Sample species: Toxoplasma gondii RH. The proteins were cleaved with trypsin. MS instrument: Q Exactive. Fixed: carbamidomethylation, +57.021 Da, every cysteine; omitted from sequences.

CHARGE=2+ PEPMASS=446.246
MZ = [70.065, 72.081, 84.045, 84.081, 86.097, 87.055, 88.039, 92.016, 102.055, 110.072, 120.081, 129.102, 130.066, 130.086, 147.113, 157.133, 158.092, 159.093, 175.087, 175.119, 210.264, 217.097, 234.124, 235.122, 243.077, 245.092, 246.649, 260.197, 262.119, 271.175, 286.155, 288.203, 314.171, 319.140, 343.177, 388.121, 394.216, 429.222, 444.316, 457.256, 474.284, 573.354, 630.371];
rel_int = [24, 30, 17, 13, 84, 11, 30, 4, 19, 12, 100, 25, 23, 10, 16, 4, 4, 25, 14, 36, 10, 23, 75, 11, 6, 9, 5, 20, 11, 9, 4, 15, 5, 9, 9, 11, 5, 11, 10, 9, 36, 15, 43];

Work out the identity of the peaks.
| m/z | ion |
|---|---|
| 175.12 | y1 +R |
| 288.20 | y2 +L |
| 474.28 | y3 +W |
| 573.35 | y4 +V |
| 630.37 | y5 +G |
| 262.12 | b2 +NF |
| 319.14 | b3 +G |
| 158.09 | y1-NH3 |
| 271.18 | y2-NH3 |
| 457.26 | y3-NH3 |
| 245.09 | b2-NH3 |
| 87.06 | a1 |
| 234.12 | a2 |
| 286.16 | int(VW) |
| 343.18 | int(GVW) |
| 72.08 | imm(V) |
| 86.10 | imm(L/I) |
| 120.08 | imm(F) |
| 159.09 | imm(W) |

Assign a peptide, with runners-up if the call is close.
NFGVWLR (confidence 0.99)